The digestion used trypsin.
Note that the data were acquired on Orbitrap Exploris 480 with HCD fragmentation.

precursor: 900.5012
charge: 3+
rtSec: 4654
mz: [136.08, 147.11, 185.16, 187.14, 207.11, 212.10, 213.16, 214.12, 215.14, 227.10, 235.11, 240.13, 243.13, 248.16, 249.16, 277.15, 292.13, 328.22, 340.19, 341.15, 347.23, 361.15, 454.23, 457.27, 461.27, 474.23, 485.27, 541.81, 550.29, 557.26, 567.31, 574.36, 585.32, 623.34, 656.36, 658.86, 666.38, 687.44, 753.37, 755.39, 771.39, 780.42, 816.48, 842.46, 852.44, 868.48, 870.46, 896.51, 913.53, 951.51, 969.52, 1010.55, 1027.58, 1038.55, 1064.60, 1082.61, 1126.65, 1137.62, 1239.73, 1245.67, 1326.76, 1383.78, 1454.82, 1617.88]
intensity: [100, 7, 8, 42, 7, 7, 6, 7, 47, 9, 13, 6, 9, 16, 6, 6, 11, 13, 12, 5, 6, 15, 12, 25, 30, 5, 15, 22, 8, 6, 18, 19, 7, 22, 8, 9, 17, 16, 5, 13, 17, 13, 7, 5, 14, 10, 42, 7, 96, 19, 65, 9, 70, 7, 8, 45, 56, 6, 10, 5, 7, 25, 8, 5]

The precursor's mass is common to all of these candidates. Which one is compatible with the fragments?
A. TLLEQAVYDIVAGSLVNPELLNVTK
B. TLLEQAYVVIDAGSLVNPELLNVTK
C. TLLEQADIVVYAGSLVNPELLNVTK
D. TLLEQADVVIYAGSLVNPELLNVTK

Answer D: TLLEQADVVIYAGSLVNPELLNVTK.

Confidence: firm, 99%
Identified fragments: 147.11 is y1+, 248.16 is y2+, 347.23 is y3+, 461.27 is y4+, 574.36 is y5+, 687.44 is y6+, 816.48 is y7+, 913.53 is y8+, 1027.58 is y9+, 1126.65 is y10+, 1239.73 is y11+, 1326.76 is y12+, 1383.78 is y13+, 1454.82 is y14+, 1617.88 is y15+, 215.14 is b2+, 328.22 is b3+, 457.27 is b4+, 585.32 is b5+, 656.36 is b6+, 771.39 is b7+, 870.46 is b8+, 969.52 is b9+, 1082.61 is b10+, 1245.67 is b11+, 896.51 is y8-NH3+, 1010.55 is y9-NH3+, 567.31 is b5-H2O+, 753.37 is b7-H2O+, 852.44 is b8-H2O+, 951.51 is b9-H2O+, 1064.60 is b10-H2O+, 187.14 is a2+, 842.46 is a8+, 185.16 is internal VI-CO, 207.11 is internal YA-CO, 212.10 is internal NP, 213.16 is internal VI, 214.12 is internal VN, 227.10 is internal PE, 235.11 is internal YA, 243.13 is internal LE, 249.16 is internal IY-CO, 277.15 is internal IY, 292.13 is internal YAG, 340.19 is internal PEL, 341.15 is internal NPE, 454.23 is internal NPEL, 666.38 is internal PELLNV, 136.08 is Y immonium